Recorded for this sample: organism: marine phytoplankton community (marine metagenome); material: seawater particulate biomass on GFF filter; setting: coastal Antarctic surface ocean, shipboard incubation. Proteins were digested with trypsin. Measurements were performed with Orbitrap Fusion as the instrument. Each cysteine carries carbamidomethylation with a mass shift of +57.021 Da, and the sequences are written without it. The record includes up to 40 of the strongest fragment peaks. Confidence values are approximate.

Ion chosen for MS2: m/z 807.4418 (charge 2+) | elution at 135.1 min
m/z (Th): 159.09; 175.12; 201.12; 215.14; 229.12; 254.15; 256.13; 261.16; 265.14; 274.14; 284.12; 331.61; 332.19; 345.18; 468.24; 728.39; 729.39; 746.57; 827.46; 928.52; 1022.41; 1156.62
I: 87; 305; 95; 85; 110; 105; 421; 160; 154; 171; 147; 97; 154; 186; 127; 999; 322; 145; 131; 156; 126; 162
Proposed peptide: SSVALDITVPADIANK
Confidence in the match: 99%
Modifications: none | Formula: C70H120N18O25 | Precursor error: +1.1 ppm | Intensity explained: 70% | Cleavages seen: 8 of 15
Fragment assignments: 201.12 [internal-TV] | 215.14 [internal-IT] | 229.12 [internal-LD] | 256.13 [b3-H2O] | 261.16 [y2] | 274.14 [b3] | 284.12 [internal-PAD] | 332.19 [y3] | 345.18 [b4] | 468.24 [internal-PADIA] | 728.39 [y7] | 827.46 [y8] | 928.52 [y9] | 1156.62 [y11]